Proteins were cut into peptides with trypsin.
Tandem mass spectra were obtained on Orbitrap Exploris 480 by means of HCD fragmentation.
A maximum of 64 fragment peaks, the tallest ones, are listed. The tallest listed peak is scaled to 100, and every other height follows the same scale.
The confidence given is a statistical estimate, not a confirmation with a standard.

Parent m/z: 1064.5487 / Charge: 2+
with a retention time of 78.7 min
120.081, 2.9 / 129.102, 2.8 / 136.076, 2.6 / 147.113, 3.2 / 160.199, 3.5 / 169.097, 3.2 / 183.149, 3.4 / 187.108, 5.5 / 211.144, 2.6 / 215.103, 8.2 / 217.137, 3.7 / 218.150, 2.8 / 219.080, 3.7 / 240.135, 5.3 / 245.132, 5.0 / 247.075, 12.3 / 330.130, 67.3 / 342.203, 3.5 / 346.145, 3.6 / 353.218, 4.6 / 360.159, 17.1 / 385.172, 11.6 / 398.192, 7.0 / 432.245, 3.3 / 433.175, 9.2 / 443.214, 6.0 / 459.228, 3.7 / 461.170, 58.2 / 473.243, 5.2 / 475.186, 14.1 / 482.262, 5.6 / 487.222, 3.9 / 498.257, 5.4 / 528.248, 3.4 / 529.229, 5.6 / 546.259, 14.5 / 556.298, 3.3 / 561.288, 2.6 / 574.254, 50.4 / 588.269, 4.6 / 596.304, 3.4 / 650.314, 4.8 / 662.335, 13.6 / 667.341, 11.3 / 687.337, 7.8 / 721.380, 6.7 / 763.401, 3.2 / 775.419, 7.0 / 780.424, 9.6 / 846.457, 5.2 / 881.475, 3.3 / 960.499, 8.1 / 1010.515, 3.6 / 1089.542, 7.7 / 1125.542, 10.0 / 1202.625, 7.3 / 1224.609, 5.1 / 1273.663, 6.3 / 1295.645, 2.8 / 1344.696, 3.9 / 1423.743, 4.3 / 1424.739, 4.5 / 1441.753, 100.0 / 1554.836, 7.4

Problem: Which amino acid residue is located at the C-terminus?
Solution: K, that is, lysine.

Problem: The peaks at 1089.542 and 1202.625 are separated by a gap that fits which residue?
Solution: Observed 113.083, residue mass 113.084, matched to leucine or isoleucine (L/I).

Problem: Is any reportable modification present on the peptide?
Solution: No.

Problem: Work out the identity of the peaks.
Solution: 1441.753 is y14; 330.130 is b3; 461.170 is b4; 574.254 is b5; 360.159 is int(DML); 546.259 is a5; 662.335 is y6; 247.075 is int(DM); 433.175 is a4; 215.103 is b2; 960.499 is y9; 687.337 is b6; 1089.542 is y10; 1554.836 is y15; 1202.625 is y11; 775.419 is y7; 721.380 is y14++; 1273.663 is y12; 482.262 is int(PAALE); 187.108 is a2; 240.135 is int(PAA); 473.243 is int(DMLI); 846.457 is y8; 245.132 is int(ML); 353.218 is int(IPAA); 1424.739 is y14-H2O 13C; 1423.743 is y14-H2O; 1344.696 is y13; 217.137 is int(ML-CO); 459.228 is int(VDML); 219.080 is int(DM-CO); 346.145 is int(VDM); 596.304 is int(PAALEN); 183.149 is int(IP-CO); 432.245 is y4; 169.097 is int(PA); 147.113 is y1; 129.102 is y1-H2O; 218.150 is y2; 211.144 is int(IP); 561.288 is y5

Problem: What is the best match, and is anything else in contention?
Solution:
#1 DVDMLIPAALENAITEDVAK [0.99]

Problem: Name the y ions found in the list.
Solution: y1, y2, y4, y5, y6, y7, y8, y9, y10, y11, y12, y13, y14 and y15.